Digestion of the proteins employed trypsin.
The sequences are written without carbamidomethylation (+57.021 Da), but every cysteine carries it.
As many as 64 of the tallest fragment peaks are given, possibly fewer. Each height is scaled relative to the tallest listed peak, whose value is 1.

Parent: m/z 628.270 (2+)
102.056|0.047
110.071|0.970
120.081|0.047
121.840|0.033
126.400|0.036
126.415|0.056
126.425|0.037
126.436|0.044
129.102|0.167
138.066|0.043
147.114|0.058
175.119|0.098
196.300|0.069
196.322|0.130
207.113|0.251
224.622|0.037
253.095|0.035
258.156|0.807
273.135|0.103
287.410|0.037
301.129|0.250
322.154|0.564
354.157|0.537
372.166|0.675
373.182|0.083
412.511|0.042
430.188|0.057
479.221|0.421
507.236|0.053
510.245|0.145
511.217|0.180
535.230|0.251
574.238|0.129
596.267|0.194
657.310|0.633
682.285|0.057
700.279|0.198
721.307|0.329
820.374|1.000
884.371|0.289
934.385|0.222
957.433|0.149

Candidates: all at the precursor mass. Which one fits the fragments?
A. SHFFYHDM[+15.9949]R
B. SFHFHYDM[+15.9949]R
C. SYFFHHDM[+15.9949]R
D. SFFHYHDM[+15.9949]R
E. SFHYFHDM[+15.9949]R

Candidate E, SFHYFHDM[+15.9949]R. Counting the matched b and y ions gives 7 for A, 6 for B, 5 for C, 6 for D and 9 for E.

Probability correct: 99%
What each peak is:
110.071,imm. H
120.081,imm. F
175.119,y1
207.113,a2
258.156,y2-64
273.135,int(HY-28)
301.129,int(HY)
322.154,y2
354.157,b3-18
372.166,b3
373.182,y3-64
479.221,y7-64^2
507.236,a4
510.245,y4-64
511.217,y7^2
535.230,b4
574.238,y4
596.267,precursor-64^2
657.310,y5-64
721.307,y5
820.374,y6-64
884.371,y6
934.385,b7
957.433,y7-64